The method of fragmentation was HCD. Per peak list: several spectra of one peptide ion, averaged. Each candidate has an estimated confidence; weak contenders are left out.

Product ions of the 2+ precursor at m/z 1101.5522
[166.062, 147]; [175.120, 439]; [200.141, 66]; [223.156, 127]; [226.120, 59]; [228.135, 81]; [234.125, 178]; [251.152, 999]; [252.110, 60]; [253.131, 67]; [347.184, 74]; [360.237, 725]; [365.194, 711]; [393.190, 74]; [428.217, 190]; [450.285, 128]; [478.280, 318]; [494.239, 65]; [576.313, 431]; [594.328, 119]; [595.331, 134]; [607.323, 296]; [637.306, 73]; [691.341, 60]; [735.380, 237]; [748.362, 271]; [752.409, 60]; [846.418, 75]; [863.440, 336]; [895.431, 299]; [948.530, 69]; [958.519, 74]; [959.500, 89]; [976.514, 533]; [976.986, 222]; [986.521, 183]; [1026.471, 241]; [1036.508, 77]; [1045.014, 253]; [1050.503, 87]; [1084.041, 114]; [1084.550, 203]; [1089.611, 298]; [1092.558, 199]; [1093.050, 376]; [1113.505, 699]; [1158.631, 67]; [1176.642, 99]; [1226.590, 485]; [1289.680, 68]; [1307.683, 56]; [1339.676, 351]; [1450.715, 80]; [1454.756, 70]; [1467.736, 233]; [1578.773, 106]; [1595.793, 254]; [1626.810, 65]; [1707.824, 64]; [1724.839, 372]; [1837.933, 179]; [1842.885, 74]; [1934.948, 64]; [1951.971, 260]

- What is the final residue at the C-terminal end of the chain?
  The residue is arginine (R).

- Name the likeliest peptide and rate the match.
  LHNIEQQLLSMFGDTDGKR (0.99)

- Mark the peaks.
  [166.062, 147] unassigned; [175.120, 439] y1; [200.141, 66] int(NI-CO); [223.156, 127] a2; [226.120, 59] unassigned; [228.135, 81] int(NI); [234.125, 178] unassigned; [251.152, 999] b2; [252.110, 60] int(HN); [253.131, 67] unassigned; [347.184, 74] b3-H2O; [360.237, 725] y3; [365.194, 711] b3; [393.190, 74] unassigned; [428.217, 190] unassigned; [450.285, 128] a4; [478.280, 318] b4; [494.239, 65] int(HNIE); [576.313, 431] y5; [594.328, 119] unassigned; [595.331, 134] unassigned; [607.323, 296] b5; [637.306, 73] unassigned; [691.341, 60] y6; [735.380, 237] b6; [748.362, 271] y7; [752.409, 60] unassigned; [846.418, 75] b7-NH3; [863.440, 336] b7; [895.431, 299] y8; [948.530, 69] unassigned; [958.519, 74] b8-H2O; [959.500, 89] b8-NH3; [976.514, 533] unassigned; [976.986, 222] unassigned; [986.521, 183] unassigned; [1026.471, 241] y9; [1036.508, 77] y18-NH3 2+; [1045.014, 253] y18 2+; [1050.503, 87] unassigned; [1084.041, 114] unassigned; [1084.550, 203] unassigned; [1089.611, 298] b9; [1092.558, 199] p-H2O 2+; [1093.050, 376] p-NH3 2+; [1113.505, 699] y10; [1158.631, 67] b10-H2O; [1176.642, 99] b10; [1226.590, 485] y11; [1289.680, 68] b11-H2O; [1307.683, 56] b11; [1339.676, 351] y12; [1450.715, 80] y13-NH3; [1454.756, 70] b12; [1467.736, 233] y13; [1578.773, 106] y14-NH3; [1595.793, 254] y14; [1626.810, 65] b14; [1707.824, 64] y15-NH3; [1724.839, 372] y15; [1837.933, 179] y16; [1842.885, 74] b16; [1934.948, 64] y17-NH3; [1951.971, 260] y17

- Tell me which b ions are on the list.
  b2, b3, b4, b5, b6, b7, b9, b10, b11, b12, b14 and b16.